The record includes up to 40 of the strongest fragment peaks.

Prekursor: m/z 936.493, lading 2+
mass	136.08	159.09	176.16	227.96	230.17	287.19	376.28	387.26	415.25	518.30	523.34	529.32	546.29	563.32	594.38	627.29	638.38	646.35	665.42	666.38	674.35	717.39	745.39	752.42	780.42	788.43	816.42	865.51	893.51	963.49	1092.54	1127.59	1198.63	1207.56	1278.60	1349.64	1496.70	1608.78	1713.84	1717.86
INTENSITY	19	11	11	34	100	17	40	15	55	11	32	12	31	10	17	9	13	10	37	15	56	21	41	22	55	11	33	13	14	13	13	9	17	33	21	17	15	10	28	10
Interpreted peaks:
ion	m/z
y1	376.28
y2	523.34
y3	594.38
y4	665.42
y8	1127.59
y9	1198.63
b1	287.19
b2	415.25
b3	546.29
b4	674.35
b5	745.39
b6	816.42
b7	963.49
b8	1092.54
b9	1207.56
b10	1278.60
b11	1349.64
b12	1496.70
a2	387.26
a3	518.30
a4	646.35
a5	717.39
a6	788.43
cleaved tag	230.17
Proposed peptide: (+229.16)-GQMQAAFEDAAFK(+229.16)
How sure: firm
Molecular formula: C78[13C]8H132N18[15N]2O24S
Share of listed intensity explained: 70%
Bonds covered: 12 of 12
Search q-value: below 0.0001
From protein: Putative peptidyl-prolyl cis-trans isomerase dodo (dod, P54353)
Location: 131-143
Precursor neutral mass: 1870.971 Da

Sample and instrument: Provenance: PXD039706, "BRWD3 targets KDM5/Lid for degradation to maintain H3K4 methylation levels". The specimen is from Drosophila melanogaster. Sample details: material: embryos; time: 18-24 h after egg laying; extract: anti-HA immunoprecipitation; mixed conditions: BRWD3-HA IP and Oregon-R control IP, 3 replicates each. Enzyme used for proteolysis: trypsin. MS2 spectra: HCD, acquired on Orbitrap Fusion.